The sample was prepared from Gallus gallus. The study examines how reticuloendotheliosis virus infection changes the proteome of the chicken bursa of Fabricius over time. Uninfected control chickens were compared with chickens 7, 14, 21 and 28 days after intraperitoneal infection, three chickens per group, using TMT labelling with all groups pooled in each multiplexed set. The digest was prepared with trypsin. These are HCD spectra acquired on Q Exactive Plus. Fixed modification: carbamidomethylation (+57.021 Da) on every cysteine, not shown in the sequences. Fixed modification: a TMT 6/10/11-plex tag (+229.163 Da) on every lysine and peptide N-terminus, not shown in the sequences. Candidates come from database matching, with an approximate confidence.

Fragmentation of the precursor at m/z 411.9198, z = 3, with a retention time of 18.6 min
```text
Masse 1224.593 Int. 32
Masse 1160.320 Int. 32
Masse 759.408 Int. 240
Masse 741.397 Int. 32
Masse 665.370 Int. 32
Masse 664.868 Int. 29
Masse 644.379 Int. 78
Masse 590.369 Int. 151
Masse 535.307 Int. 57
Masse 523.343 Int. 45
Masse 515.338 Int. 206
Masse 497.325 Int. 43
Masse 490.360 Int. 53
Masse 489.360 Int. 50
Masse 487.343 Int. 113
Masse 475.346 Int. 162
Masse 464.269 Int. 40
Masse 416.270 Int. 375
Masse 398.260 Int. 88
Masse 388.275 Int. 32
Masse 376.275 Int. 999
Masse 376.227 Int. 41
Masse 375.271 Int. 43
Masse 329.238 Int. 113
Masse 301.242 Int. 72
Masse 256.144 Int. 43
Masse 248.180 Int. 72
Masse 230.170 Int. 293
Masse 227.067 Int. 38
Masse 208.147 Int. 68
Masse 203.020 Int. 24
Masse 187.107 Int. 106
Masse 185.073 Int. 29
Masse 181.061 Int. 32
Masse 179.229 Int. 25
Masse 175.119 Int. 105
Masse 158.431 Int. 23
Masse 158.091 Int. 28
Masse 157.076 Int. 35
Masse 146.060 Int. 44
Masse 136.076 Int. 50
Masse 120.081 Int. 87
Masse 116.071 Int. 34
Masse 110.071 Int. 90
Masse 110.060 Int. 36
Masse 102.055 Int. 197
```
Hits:
* VSVEDVK | secure
Formula: C49[13C]8H98N10[15N]2O17; Share of listed intensity explained: 72%; Backbone bonds with an ion: 6 of 6; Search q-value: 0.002; Precursor neutral mass: 1232.738 Da; Order taken from the database: none
Peak annotations: y_1 376.275 | b_2 416.270 | intact tag 230.170 | b_5 759.408 | b_3 515.338 | imm E 102.055 | y_2 475.346 | y_3 590.369 | a_3 487.343 | b_1 329.238 | int(SV) 187.107 | b_2-H2O 398.260 | b_4 644.379 | a_1 301.242 | b_3-H2O 497.325 | a_2 388.275 | b_5-H2O 741.397